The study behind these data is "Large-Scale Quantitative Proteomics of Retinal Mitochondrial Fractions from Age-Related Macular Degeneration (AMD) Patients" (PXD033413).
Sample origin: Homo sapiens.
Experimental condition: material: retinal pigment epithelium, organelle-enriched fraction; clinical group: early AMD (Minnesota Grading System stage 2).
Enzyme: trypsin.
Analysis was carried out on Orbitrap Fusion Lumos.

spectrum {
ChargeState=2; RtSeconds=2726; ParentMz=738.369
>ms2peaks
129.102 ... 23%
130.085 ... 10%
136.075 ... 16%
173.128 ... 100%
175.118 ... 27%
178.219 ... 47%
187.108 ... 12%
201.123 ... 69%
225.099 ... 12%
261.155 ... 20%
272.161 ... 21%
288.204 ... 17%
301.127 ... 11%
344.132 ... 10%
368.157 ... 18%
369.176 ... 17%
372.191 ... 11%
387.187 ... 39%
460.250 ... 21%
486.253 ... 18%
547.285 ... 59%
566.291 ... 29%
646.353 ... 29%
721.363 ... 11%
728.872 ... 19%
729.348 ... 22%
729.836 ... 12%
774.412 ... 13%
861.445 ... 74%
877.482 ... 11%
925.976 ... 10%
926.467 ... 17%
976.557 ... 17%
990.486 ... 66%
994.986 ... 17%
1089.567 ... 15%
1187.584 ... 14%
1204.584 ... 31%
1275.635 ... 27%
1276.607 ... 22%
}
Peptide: SLADVESQVSAQNK [0.99]
Modified residues: none
Molecular formula: C60H102N18O25
Share of listed intensity explained: 65%
Bond coverage: 10 of 13
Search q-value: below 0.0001
Neutral mass: 1474.723 Da
Order taken from the database: S1-L2, A11-Q12, N13-K14
Ion assignments: y1-H2O 129.102, y1-NH3 130.085, a2 173.128, internal VS 187.108, b2 201.123, y2 261.155, b3 272.161, b4-H2O 369.176, y3-NH3 372.191, b4 387.187, y4 460.250, b5 486.253, y5 547.285, y6 646.353, y7 774.412, y8 861.445, y9 990.486, y10 1089.567, y11 1204.584, y12 1275.635